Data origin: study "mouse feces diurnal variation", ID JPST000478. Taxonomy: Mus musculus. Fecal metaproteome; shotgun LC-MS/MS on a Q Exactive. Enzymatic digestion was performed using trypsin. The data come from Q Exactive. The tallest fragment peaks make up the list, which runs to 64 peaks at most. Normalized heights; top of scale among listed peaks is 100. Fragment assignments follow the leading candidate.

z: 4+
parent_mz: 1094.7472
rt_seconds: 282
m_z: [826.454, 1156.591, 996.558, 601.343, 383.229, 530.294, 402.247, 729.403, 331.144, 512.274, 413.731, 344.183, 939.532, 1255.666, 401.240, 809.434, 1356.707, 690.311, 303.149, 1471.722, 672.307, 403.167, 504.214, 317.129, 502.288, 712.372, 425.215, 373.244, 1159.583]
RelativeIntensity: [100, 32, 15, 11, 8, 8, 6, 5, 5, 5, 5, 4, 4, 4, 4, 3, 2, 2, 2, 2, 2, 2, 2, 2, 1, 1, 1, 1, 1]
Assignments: y3+ = 402.247; y5+ = 601.343; y6+ = 729.403; y7+ = 826.454; y7++ = 413.731; y8+ = 939.532; y9+ = 996.558; y10+ = 1156.591; y11+ = 1255.666; y12+ = 1356.707; y13+ = 1471.722; b4+ = 401.240; b6+ = 690.311; b18+++ = 672.307; y6-NH3+ = 712.372; y7-NH3+ = 809.434; b4-H2O+ = 383.229; b5-H2O+ = 512.274; a4+ = 373.244; internal VC[Carbamidomethyl]G = 317.129; internal C[Carbamidomethyl]GL = 331.144; internal TLE = 344.183; internal LEC[Carbamidomethyl] = 403.167; internal PQAQ = 425.215; internal TLEC[Carbamidomethyl] = 504.214
Peptide: SVTLEC[Carbamidomethyl]PDGSELSHTYTHIESC[Carbamidomethyl]LC[Carbamidomethyl]QDTVC[Carbamidomethyl]GLPQAQQVR, probability 90%
Modifications: carbamidomethylation on C6, carbamidomethylation on C22, carbamidomethylation on C24 and carbamidomethylation on C29 | Formula: C180H287N53O66S4 | Calculated mass: 4374.9614 Da | Explained intensity: 95% | Protein: Mucin-2 (Muc2, Q80Z19) | Position in protein: 4527-4564 | Order not fixed by the main ion series: S1-L4, E5-C6, P7-H18, I19-Q25, A34-Q35, Q36-R38